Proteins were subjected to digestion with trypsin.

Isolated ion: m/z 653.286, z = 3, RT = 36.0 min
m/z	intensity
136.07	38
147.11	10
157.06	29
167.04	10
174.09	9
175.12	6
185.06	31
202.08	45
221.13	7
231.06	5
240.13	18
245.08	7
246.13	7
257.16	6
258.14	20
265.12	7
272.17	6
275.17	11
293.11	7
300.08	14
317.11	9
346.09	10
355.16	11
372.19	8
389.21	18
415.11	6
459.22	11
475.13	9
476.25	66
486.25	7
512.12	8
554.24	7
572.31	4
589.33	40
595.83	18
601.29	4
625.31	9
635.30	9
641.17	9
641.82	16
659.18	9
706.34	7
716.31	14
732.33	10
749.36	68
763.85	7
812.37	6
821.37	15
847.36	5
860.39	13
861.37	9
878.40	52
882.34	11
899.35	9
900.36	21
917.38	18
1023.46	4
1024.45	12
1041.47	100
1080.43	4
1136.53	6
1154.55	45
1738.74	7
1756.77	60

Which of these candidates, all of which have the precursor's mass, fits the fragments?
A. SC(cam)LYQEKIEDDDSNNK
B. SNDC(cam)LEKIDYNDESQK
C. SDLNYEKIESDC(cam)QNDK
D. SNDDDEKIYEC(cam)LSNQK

SNDDDEKIYEC(cam)LSNQK, choice D. The counts of b and y ions that match are 1 for A, 8 for B, 2 for C and 17 for D.

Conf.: 0.99
Peak labels:
mz,ion
147.11,y1
174.09,a2
185.06,b2-NH3
202.08,b2
231.06,internal DD
245.08,internal DE
257.16,y2-H2O
258.14,y2-NH3
265.12,internal YE-CO
275.17,y2
293.11,internal YE
300.08,b3-NH3
317.11,b3
346.09,internal DDD
372.19,y3-NH3
389.21,y3
415.11,b4-NH3
459.22,y4-NH3
475.13,internal DDDE
476.25,y4
486.25,internal DEKI
572.31,y5-NH3
589.33,y5
641.82,y10^2+
659.18,b6-NH3
706.34,y11^2+
732.33,y6-NH3
749.36,y6
763.85,y12^2+
812.37,y13-H2O^2+
821.37,y13^2+
860.39,y7-H2O
878.40,y7
900.36,b8-NH3
917.38,b8
1023.46,y8-H2O
1024.45,y8-NH3
1041.47,y8
1136.53,y9-H2O
1154.55,y9
1738.74,y14-H2O
1756.77,y14